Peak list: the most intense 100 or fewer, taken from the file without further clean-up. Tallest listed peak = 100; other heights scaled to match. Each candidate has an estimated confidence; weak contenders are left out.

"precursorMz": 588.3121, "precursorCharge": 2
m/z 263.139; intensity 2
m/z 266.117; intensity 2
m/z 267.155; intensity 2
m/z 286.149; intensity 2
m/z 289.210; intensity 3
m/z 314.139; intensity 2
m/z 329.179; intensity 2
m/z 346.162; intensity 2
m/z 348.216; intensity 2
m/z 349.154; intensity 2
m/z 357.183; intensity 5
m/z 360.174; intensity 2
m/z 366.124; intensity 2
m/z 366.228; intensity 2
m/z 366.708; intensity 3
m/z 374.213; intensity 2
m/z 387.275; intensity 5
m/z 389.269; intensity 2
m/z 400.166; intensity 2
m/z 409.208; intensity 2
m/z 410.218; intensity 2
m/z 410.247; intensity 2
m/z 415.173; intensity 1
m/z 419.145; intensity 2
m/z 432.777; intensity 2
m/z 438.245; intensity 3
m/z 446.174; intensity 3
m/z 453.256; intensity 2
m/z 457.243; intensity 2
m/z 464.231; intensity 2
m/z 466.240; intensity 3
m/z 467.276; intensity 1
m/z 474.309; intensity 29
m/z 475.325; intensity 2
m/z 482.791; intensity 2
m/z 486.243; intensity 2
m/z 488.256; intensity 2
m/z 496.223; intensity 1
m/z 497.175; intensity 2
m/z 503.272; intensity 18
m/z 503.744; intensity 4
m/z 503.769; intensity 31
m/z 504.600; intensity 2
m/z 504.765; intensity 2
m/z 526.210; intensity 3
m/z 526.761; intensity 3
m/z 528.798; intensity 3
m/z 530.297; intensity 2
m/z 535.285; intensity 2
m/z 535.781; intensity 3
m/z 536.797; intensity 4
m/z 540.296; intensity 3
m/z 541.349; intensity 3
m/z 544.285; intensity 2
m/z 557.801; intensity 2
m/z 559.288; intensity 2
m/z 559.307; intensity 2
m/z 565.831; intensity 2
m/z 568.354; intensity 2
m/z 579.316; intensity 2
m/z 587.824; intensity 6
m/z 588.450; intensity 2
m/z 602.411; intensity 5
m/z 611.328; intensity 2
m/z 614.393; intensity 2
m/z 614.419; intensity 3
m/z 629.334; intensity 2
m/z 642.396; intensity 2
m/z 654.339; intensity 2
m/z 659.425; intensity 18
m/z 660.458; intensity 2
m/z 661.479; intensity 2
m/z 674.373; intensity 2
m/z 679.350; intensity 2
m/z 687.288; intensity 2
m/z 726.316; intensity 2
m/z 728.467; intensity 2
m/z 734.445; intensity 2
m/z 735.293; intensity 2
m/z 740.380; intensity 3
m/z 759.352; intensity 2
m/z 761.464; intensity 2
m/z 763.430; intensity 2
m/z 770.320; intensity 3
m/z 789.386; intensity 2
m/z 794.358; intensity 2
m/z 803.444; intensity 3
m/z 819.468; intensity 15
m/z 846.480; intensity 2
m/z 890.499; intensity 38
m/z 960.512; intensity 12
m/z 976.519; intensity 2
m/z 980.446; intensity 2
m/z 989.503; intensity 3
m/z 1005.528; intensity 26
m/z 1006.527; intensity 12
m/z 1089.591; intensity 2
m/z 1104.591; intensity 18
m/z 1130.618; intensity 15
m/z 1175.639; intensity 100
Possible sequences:
* AVDAC(cam)K(cam)SVLR | 0.90
Error: -2.7 ppm | Matched intensity: 55% | Measured neutral mass: 1174.610 Da | Stretches of unproven order: V8-R10
Matched peaks: 357.183 b4+, 387.275 y3+, 446.174 internal VDAC(cam), 474.309 y4+, 503.272 y8++, 544.285 y9-NH3++, 579.316 precursor-H2O++, 642.396 y5-NH3+, 659.425 y5+, 819.468 y6+, 890.499 y7+, 1005.528 y8+, 1006.527 y8+ 13C, 1104.591 y9+, 1175.639 precursor+

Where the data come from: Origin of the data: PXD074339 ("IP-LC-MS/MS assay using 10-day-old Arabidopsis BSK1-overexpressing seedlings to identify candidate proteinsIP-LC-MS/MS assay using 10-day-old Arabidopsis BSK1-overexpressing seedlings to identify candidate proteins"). The sample was taken from Arabidopsis thaliana. Recorded for this sample: material: seedlings; time: 10 days; extract: anti-GFP immunoprecipitation. Digestion: trypsin. Setup: timsTOF Pro, CID.